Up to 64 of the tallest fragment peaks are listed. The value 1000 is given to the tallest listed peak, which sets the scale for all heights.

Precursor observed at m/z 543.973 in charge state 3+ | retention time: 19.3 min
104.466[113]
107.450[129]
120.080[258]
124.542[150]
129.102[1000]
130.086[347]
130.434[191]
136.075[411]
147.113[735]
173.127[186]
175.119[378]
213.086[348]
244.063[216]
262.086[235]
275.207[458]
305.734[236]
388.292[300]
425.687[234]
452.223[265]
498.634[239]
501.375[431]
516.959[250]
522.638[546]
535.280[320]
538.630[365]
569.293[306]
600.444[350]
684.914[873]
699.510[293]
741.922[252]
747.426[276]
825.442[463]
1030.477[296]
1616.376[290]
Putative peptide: M(+15.99)NSDRVPDVVLIKK
Estimated probability: 0.99
PTMs: oxidation on M1; Intensity explained: 47%; Backbone bonds with an ion: 7 of 13; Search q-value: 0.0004; From protein: 60S ribosomal export protein NMD3 (NMD3, Q96D46); Organism: Homo sapiens; Order not fixed by the main ion series: M1-N2, S3-D8
Fragment ions: 147.113 [y1 +K], 275.207 [y2 +K], 388.292 [y3 +I], 501.375 [y4 +L], 600.444 [y5 +V], 699.510 [y6 +V], 684.914 [y12²⁺], 262.086 [b2 +M(+15.99)N], 129.102 [y1-H2O], 130.086 [y1-NH3], 522.638 [precursor-CH4SO³⁺]

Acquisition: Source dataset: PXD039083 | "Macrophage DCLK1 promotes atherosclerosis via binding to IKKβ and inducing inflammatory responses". The specimen is from Homo sapiens. Sample details: strain: HEK293T; material: cell lysate immunoprecipitate; genotype: Flag-DCLK1 overexpression; extract: co-immunoprecipitation. The digestion used trypsin. Instrument: Q Exactive Plus, HCD.